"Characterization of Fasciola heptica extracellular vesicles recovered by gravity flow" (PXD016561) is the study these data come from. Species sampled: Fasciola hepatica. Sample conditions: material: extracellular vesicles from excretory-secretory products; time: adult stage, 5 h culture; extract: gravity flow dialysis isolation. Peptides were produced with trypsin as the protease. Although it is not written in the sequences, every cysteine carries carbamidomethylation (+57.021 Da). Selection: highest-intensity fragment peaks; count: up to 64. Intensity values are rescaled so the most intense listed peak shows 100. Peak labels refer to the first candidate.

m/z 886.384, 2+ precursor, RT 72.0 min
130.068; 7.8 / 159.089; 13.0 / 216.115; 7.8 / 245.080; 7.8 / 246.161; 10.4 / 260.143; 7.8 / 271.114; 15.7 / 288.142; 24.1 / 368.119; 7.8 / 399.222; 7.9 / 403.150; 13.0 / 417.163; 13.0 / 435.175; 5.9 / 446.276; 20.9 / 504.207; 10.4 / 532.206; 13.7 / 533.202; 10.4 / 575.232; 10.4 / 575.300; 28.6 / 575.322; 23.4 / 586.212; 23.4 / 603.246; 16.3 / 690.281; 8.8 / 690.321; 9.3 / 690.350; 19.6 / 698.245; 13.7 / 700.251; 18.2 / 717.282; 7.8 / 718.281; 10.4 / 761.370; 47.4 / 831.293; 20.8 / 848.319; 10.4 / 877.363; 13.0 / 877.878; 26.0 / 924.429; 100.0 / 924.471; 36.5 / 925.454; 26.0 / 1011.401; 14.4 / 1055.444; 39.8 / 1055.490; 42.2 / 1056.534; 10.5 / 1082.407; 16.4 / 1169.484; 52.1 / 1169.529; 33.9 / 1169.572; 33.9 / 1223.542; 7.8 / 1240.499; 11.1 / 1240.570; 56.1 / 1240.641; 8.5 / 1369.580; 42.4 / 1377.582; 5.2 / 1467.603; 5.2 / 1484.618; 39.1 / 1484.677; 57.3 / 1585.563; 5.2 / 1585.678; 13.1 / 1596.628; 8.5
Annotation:
- 159.089: immonium W
- 245.080: int. DE
- 246.161: y2
- 260.143: a2
- 403.150: int. ADES
- 417.163: int. TDEA
- 446.276: y4
- 504.207: a4
- 532.206: b4
- 575.322: y5
- 603.246: b5
- 690.350: y6
- 700.251: b6-NH3
- 717.282: b6
- 761.370: y7
- 831.293: b7-NH3
- 848.319: b7
- 877.363: precursor-H2O²⁺
- 877.878: precursor-NH3²⁺
- 924.429: y8
- 1011.401: b8
- 1055.490: y9
- 1082.407: b9
- 1169.529: y10
- 1223.542: y11-NH3
- 1240.570: y11
- 1369.580: y12
- 1467.603: y13-NH3
- 1484.618: y13
- 1585.678: y14
Candidates:
1) WTDEANMYADESIAR (99%)
Share of listed intensity explained: 58% | Backbone bonds with an ion: 12 of 14 | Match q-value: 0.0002 | Protein: P-loop containing nucleoside triphosphate hydrolase (D915_008417, A0A4E0RIZ2) | Position in protein: 52-66